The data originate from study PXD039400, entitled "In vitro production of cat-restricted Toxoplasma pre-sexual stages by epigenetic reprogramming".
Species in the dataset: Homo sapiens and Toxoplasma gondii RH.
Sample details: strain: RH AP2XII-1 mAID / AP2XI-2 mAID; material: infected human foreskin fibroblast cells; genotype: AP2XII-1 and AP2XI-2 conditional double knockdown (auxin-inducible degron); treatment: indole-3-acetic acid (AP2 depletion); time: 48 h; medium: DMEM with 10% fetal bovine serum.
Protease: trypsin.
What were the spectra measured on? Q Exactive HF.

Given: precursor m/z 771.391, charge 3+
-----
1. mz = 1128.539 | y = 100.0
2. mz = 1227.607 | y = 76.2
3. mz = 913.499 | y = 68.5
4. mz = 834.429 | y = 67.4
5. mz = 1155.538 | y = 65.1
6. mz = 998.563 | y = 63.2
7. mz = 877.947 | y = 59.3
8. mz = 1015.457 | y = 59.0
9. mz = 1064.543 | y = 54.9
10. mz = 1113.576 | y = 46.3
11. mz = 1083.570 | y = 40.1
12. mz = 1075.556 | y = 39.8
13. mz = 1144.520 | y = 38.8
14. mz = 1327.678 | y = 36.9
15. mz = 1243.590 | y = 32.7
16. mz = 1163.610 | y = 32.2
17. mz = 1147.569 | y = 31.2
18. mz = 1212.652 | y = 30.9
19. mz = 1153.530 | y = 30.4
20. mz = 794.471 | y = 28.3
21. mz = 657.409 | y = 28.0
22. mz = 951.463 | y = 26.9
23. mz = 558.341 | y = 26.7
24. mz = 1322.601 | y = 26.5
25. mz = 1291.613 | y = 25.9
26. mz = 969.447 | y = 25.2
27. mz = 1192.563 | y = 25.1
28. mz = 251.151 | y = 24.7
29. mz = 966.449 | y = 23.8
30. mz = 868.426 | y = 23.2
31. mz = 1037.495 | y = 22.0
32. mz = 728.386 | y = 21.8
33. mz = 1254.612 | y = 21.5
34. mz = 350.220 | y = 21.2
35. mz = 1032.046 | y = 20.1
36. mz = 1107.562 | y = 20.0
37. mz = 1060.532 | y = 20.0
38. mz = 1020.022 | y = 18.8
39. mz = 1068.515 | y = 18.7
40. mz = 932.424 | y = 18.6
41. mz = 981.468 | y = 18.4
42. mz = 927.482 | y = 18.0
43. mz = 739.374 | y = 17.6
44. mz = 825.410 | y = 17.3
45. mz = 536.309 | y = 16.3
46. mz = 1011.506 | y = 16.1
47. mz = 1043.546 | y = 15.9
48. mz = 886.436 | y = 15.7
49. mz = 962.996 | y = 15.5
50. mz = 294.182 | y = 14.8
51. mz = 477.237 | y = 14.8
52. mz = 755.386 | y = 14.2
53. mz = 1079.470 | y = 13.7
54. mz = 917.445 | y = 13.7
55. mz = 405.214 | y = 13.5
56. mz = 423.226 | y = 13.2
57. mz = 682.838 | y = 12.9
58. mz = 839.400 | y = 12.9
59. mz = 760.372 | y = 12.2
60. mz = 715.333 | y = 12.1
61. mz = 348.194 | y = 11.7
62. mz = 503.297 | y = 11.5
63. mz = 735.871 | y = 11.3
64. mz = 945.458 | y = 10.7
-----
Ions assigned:
int HVI: 350.220
y5+: 558.341
y6+: 657.409
y13++: 728.386
y7+: 794.471
y15-H2O++: 825.410
y15++: 834.429
y16++: 877.947
y17++: 927.482
y18++: 962.996
y9+: 998.563
y19-NH3++: 1011.506
y19++: 1020.022
b20-H2O++: 1060.532
y10+: 1113.576
y11+: 1212.652
y12+: 1327.678
ID: IC(+57.02)NAVSPDKDVDGFHVINVGR [very high, 99%]
PTMs: carbamidomethylation on C2 | Formula: C99H158N30O32S | Calculated mass: 2311.1379 Da | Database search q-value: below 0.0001 | Neutral mass: 2311.151 Da | Residues whose order the peaks leave open: I1-C2, P7-D8, G13-F14, I17-R21